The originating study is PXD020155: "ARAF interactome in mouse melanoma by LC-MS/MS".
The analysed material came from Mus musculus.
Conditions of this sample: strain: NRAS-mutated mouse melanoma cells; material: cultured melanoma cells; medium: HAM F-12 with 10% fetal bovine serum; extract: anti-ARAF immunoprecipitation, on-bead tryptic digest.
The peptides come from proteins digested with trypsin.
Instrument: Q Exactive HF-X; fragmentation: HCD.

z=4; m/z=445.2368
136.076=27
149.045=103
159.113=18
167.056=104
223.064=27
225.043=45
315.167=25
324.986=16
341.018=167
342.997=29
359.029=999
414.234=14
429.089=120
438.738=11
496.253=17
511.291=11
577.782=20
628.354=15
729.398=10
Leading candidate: SVQVPIYDFTTHSRK 0.90
Mods: none | Calculated monoisotopic mass: 1776.9159 Da | Intensity explained: 9% | Bonds covered: 8 of 14 | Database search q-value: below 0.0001 | Protein's organism: Mus musculus | Order not fixed by the main ion series: S1-Q3, T11-K15
Peaks accounted for: imm(Y) 136.076, b3 315.167, y9(2+) 577.782, a2 159.113, y8(2+) 496.253, y5 628.354, b4 414.234, y7(2+) 438.738, b5 511.291, y6 729.398